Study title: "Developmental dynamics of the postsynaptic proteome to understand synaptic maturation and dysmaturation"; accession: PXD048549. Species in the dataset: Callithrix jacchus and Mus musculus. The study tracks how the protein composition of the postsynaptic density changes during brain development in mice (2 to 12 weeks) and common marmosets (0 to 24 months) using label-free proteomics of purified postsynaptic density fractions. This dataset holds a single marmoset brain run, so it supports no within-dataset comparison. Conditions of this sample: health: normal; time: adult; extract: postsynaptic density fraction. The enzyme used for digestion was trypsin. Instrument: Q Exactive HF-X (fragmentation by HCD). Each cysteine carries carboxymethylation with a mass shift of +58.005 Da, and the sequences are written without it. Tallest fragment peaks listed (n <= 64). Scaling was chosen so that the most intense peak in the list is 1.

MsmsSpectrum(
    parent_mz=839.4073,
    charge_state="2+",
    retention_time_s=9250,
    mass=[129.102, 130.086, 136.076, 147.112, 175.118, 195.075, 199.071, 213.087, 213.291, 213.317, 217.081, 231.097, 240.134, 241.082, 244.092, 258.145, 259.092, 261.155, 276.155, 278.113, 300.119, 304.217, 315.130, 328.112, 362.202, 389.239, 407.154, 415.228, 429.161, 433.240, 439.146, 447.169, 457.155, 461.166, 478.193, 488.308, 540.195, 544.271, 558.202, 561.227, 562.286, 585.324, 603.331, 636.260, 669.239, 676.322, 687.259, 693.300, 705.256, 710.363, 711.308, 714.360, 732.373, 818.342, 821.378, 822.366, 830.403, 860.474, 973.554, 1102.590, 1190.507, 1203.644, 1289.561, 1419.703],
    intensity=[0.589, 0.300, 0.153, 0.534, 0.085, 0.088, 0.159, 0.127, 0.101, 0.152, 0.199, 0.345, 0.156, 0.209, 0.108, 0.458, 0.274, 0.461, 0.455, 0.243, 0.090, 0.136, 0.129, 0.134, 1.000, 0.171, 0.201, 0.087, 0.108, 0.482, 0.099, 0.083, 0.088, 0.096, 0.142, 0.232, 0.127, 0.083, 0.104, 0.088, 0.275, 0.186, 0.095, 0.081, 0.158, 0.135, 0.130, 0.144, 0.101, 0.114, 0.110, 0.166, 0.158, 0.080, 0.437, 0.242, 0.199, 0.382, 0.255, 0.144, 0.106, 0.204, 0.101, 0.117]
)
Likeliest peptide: EESETEIKEDVIEK
Assignment confidence: 99%
Close rivals: none
Monoisotopic mass: 1676.7992 Da
Precursor error: +0.5 ppm
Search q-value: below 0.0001
Source protein: Microtubule associated protein 1A (MAP1A, F7HYN0)
Protein positions: 880-893
Measured neutral mass: 1676.800 Da
Peak identities:
mz,ion
147.112,y(1)
276.155,y(2)
389.239,y(3)
488.308,y(4)
603.331,y(5)
732.373,y(6)
860.474,y(7)
973.554,y(8)
1102.590,y(9)
1203.644,y(10)
1419.703,y(12)
710.363,y(12)++
259.092,b(2)
705.256,b(6)
818.342,b(7)
1190.507,b(10)
1289.561,b(11)
129.102,y(1)-H2O
130.086,y(1)-NH3
258.145,y(2)-H2O
585.324,y(5)-H2O
714.360,y(6)-H2O
241.082,b(2)-H2O
328.112,b(3)-H2O
457.155,b(4)-H2O
558.202,b(5)-H2O
687.259,b(6)-H2O
231.097,a(2)
830.403,p-H2O++
199.071,ES-H2O internal
217.081,ES internal
447.169,ESET internal